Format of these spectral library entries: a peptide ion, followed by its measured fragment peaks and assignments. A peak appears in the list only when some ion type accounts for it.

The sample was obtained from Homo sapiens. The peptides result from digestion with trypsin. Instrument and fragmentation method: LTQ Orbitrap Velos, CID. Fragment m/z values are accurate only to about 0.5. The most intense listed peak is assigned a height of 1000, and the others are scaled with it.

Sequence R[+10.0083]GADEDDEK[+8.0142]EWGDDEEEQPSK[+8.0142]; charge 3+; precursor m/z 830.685
(339.3) 164 = y3 / (410.2) 177 = b4 / (654.4) 252 = b6 / (675.3) 193 = b11^2 or b17^3 /
(725.5) 211 = y6 / (761.3) 250 = b13^2 / (769.3) 1000 = b7 / (770.3) 472 = b7 M+1 /
(861.7) 361 = y14^2 / (898.4) 530 = b8 / (899.4) 298 = b8 M+1 / (969.4) 279 = y8 /
(1034.5) 353 = b9 / (1084.5) 196 = y9 / (1141.3) 259 = y10 / (1327.5) 201 = y11
Chance of being right: 0.99

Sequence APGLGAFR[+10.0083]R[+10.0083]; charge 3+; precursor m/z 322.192
(169.1) 55 = b2 / (185.1) 25 = y1 / (398.6) 1000 = y7^2 / (447.4) 438 = y8^2
Chance of being right: 0.99

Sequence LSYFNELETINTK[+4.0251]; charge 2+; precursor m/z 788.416
(346.2) 144 = b3-H2O or y6-H2O^2 / (366.3) 281 = y3 / (479.3) 183 = y4 / (580.3) 669 = y5 /
(581.3) 228 = y5 M+1 / (608.3) 130 = b5-NH3 / (691.3) 225 = y6-H2O / (692.4) 133 = y6-H2O M+1 /
(709.4) 878 = y6 / (710.4) 478 = y6 M+1 / (737.3) 260 = b6-NH3 / (738.2) 145 = b6-NH3 M+1 /
(822.5) 1000 = y7 / (823.5) 361 = y7 M+1 / (849.5) 107 = b7-H2O / (850.3) 119 = b7-NH3 /
(867.5) 99 = b7 / (934.4) 96 = y8-NH3 / (951.5) 532 = y8 / (952.4) 186 = y8 M+1 /
(1047.5) 108 = y9-H2O / (1065.4) 996 = y9 / (1066.5) 479 = y9 M+1 / (1080.4) 127 = b9-NH3 /
(1212.5) 476 = y10 / (1213.6) 338 = y10 M+1 / (1375.6) 175 = y11
Chance of being right: 0.99

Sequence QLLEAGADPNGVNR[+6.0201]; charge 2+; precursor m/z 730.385
(338.3) 47 = b3-NH3 / (466.3) 76 = b4-H2O / (484.2) 38 = b4 / (537.2) 82 = b5-H2O /
(595.3) 46 = b6-NH3 / (645.3) 105 = y6-NH3 / (662.3) 1000 = y6 / (663.2) 144 = y6 M+1 /
(665.3) 39 = b7-H2O / (683.2) 53 = b7 / (777.3) 276 = y7 / (778.4) 52 = y7 M+1 /
(780.3) 231 = b8-H2O / (781.4) 110 = b8-H2O M+1 / (798.3) 118 = b8 / (799.2) 41 = b8 M+1 /
(848.4) 134 = y8 / (905.4) 586 = y9 / (906.3) 88 = y9 M+1 / (976.4) 220 = y10 /
(977.3) 128 = y10 M+1 / (1105.5) 115 = y11 / (1106.5) 45 = y11 M+1 / (1218.5) 61 = y12
Chance of being right: 0.99

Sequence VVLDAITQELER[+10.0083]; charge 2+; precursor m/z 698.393
(427.4) 159 = y3 or b4 / (498.2) 156 = b5 / (556.2) 250 = y4 / (599.3) 170 = y10^2 /
(611.3) 137 = b6 / (666.3) 191 = y5-H2O / (785.4) 1000 = y6 / (786.4) 247 = y6 M+1 /
(822.3) 64 = b8-H2O / (840.5) 100 = b8 / (898.4) 356 = y7 / (899.3) 107 = y7 M+1 /
(969.4) 235 = y8 or b9 / (1054.5) 78 = a10 / (1082.5) 95 = b10 / (1084.4) 263 = y9 /
(1085.4) 81 = y9 M+1 / (1197.6) 264 = y10 / (1198.5) 96 = y10 M+1
Chance of being right: 0.99